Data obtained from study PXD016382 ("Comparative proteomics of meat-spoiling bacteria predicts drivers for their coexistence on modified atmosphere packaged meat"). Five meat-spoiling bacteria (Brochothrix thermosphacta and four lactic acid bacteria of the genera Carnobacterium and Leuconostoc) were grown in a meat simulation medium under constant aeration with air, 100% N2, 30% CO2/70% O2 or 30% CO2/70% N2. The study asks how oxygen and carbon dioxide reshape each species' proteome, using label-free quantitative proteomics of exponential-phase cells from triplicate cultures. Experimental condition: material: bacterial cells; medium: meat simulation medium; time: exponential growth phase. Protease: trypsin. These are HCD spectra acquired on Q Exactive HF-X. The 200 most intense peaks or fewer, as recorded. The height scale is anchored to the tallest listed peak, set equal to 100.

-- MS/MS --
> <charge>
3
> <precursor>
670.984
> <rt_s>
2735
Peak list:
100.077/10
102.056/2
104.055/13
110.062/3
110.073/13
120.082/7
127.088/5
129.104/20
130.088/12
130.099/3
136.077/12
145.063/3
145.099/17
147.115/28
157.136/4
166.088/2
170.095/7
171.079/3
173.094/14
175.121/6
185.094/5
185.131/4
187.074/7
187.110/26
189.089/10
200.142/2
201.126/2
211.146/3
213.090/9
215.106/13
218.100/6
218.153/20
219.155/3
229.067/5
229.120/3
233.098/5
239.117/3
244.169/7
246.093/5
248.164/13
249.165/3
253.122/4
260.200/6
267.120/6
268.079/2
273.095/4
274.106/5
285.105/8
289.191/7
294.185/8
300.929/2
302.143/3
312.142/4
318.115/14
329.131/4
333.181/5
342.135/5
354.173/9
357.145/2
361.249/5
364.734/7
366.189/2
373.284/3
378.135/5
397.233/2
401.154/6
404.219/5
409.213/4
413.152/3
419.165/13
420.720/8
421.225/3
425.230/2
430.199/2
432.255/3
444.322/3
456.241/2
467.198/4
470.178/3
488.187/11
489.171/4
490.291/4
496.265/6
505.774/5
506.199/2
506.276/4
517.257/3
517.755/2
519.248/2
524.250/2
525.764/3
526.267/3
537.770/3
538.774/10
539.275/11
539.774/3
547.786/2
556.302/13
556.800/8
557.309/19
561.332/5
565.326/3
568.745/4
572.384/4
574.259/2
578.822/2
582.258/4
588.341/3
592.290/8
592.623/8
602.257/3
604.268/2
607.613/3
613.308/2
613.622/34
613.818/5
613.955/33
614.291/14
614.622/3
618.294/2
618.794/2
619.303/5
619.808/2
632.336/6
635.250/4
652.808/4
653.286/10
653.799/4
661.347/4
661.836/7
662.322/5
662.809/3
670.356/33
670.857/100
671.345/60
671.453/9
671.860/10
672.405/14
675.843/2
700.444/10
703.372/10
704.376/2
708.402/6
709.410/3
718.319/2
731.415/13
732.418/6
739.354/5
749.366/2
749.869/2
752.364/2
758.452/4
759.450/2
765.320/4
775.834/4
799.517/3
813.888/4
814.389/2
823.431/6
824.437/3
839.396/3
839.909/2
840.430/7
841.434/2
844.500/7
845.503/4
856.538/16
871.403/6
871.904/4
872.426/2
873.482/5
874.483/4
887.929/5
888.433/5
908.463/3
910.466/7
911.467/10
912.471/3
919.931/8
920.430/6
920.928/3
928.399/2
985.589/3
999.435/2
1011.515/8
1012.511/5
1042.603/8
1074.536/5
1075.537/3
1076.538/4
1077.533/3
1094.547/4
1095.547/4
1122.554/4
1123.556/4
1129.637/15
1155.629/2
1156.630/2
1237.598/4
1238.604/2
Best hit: ATPDEM(+15.99)LYYAHALDDAAK (confidence 99%)
Modified residues: oxidation on M6
Calculated monoisotopic mass: 2009.9041 Da
Explained intensity: 30%
Bonds covered: 16 of 17
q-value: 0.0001
Order not fixed by the main ion series: A1-T2
Peak annotations: 613.622 y16+++, 613.955 y16+++ M+1, 147.115 y1, 129.104 y1-H2O, 218.153 y2, 145.099 y3++, 614.291 y16+++ M+2, 173.094 b2, 110.073 Imm-H, 104.055 Imm-M, 130.088 y1-NH3, 136.077 Imm-Y, 911.467 y9, 703.372 y7, 420.720 y8++, 919.931 y16++, 289.191 y3, 840.430 y8, 871.403 y15++, 920.430 y16++ M+1, 632.336 y6, 619.303 y11++, 1074.536 y10, 888.433 y16-CH4SO++ M+1, 342.135 int. PDE, 404.219 y4, 887.929 y16-CH4SO++, 489.171 int. PDEM(+15.99), 871.904 y15++ M+1, 1237.598 y11, 813.888 y14++, 765.320 int. PDEM(+15.99)LY, 1076.538 y10 M+2, 1075.537 y10 M+1, 912.471 y9 M+1, 602.257 int. PDEM(+15.99)L, 1077.533 y10 M+3, 421.225 y8++ M+1, 920.928 y16++ M+2, 614.622 y16+++ M+3, 537.770 y10++, 219.155 y2 M+1, 841.434 y8 M+1, 749.366 y13++, 201.126 y2-NH3, 519.248 y5, 619.808 y11++ M+1, 704.376 y7 M+1, 1238.604 y11 M+1, 200.142 y2-H2O, 814.389 y14++ M+1, 675.843 y12++, 102.056 Imm-E, 456.241 y9++, 749.869 y13++ M+1